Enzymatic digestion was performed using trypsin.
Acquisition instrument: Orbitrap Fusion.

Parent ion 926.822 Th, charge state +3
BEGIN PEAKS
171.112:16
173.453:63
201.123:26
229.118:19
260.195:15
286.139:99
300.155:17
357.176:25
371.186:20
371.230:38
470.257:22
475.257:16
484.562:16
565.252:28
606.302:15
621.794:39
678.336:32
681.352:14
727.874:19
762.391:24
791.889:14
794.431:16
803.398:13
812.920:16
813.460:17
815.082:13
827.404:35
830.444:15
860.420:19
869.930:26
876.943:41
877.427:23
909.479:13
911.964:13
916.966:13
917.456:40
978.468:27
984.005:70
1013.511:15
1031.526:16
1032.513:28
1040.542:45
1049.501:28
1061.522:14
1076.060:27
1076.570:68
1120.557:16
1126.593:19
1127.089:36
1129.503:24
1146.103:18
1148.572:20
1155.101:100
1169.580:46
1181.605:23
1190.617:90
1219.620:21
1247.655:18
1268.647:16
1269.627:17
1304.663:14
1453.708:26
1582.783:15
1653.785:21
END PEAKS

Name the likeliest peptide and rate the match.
{"VADIAGTALLTVAEGQVHSDVEQDVLK": 0.99}

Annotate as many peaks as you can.
| m/z | ion |
|---|---|
| 171.112 | b2+ |
| 201.123 | internal TV |
| 229.118 | internal DI |
| 260.195 | y2+ |
| 286.139 | b3+ |
| 300.155 | internal ADI |
| 357.176 | internal VEQ |
| 470.257 | b5+ |
| 681.352 | b8-H2O+ |
| 791.889 | y14++ |
| 794.431 | b9-H2O+ |
| 827.404 | y15++ |
| 876.943 | y16++ |
| 984.005 | y18++ |
| 1031.526 | y19-H2O++ |
| 1032.513 | y9+ |
| 1040.542 | y19++ |
| 1076.060 | y20++ |
| 1076.570 | y20++ iso1 |
| 1126.593 | y21++ |
| 1127.089 | y21++ iso1 |
| 1146.103 | y22-H2O++ |
| 1155.101 | y22++ |
| 1169.580 | y10+ |
| 1181.605 | y23-H2O++ |
| 1190.617 | y23++ |
| 1268.647 | y11+ |
| 1304.663 | y25++ |
| 1453.708 | y13+ |
| 1582.783 | y14+ |
| 1653.785 | y15+ |

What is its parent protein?
Adenine deaminase (ade, C0DB48, [Clostridium] asparagiforme), residues 433 to 459.